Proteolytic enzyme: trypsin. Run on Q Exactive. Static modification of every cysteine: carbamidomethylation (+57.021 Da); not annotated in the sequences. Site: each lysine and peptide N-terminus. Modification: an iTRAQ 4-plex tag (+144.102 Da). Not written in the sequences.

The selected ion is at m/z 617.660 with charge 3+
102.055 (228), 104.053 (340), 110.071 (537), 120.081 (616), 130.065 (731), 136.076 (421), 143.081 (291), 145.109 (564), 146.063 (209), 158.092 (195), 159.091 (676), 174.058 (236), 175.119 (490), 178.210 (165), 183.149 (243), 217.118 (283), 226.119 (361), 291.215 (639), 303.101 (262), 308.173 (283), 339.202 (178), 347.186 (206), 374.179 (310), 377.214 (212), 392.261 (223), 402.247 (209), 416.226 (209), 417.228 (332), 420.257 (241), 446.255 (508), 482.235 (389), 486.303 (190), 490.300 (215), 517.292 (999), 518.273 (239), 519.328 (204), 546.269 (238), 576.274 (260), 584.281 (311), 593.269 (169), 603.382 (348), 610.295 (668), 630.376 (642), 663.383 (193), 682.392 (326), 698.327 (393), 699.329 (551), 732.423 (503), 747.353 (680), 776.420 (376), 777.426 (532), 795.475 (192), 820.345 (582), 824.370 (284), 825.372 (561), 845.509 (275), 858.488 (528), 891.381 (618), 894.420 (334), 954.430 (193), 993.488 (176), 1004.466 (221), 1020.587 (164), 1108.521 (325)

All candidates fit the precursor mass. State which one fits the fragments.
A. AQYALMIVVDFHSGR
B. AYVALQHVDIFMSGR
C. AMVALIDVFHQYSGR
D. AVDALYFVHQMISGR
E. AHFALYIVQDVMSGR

The peptide is AMVALIDVFHQYSGR (C). The number of matched b and y ions is 1 for A, 1 for B, 13 for C, 2 for D and 1 for E.

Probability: 99%
Annotated peaks:
ion	m/z
immonium M	104.053
immonium H	110.071
immonium F	120.081
immonium Y	136.076
tag ion	145.109
y1-NH3	158.092
y1	175.119
b2	347.186
y6^2+	374.179
b3	446.255
y4	482.235
b4	517.292
y5-NH3	593.269
y5	610.295
b5	630.376
y6	747.353
b7	858.488
y7	894.420
y8	993.488
y9	1108.521